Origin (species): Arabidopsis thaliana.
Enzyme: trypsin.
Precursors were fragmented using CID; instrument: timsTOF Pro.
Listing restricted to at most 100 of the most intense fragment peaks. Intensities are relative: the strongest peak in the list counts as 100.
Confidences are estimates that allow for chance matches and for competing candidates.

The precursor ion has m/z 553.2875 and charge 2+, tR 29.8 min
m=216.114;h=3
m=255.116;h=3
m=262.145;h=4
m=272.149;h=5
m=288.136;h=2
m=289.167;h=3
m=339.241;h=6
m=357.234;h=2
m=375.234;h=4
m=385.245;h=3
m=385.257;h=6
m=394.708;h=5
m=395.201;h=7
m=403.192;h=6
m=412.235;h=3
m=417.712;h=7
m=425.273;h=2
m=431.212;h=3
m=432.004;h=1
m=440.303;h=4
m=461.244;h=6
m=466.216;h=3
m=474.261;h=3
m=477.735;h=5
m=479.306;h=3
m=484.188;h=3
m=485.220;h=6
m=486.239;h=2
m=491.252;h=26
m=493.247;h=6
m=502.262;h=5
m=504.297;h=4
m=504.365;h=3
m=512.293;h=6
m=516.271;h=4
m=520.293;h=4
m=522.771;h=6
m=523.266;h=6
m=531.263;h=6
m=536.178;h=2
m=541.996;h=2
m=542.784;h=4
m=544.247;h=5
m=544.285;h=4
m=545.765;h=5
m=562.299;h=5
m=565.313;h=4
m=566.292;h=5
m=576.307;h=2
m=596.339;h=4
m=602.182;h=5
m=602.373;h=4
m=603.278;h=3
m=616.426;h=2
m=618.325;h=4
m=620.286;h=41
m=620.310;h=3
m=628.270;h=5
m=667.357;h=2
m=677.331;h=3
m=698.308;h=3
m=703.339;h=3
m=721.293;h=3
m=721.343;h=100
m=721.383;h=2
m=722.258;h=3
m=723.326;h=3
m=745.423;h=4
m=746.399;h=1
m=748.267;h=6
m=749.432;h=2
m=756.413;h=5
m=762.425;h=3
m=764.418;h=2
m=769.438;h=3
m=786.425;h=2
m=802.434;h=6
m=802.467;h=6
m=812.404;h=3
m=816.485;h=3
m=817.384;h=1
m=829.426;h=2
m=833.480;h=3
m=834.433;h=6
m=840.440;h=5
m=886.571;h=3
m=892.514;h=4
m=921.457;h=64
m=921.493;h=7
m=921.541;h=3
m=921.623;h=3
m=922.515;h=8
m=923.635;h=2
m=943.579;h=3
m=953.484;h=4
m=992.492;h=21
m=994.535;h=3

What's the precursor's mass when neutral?
Applying (m/z − 1.00728) × 2 yields 1104.560 Da.

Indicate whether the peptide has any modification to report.
The answer is no.

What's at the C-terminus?
Arginine, R.

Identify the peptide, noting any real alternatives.
LASITEAMNR, 99%

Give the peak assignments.
289.167 [y2+] | 385.245 [b4+] | 417.712 [y7++] | 491.252 [y4+] | 544.285 [prec-H2O++] | 620.286 [y5+] | 703.339 [y6-H2O+] | 721.343 [y6+] | 817.384 [y7-NH3+] | 834.433 [y7+] | 921.457 [y8+] | 992.492 [y9+]

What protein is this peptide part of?
Abscisic acid receptor PYL1 (PYL1, Q8VZS8), residues 201 to 210 (other genes whose proteins hold it: 4).

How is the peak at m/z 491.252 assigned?
m/z 491.252 is identified as y4+, representing the last 4 residues (AMNR), charge 1+.

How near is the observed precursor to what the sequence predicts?
Compared with the calculated m/z (553.2871), the error amounts to +0.6 ppm.

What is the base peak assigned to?
The peak at m/z 721.343 is y6+: the last 6 residues (TEAMNR), charge 1+.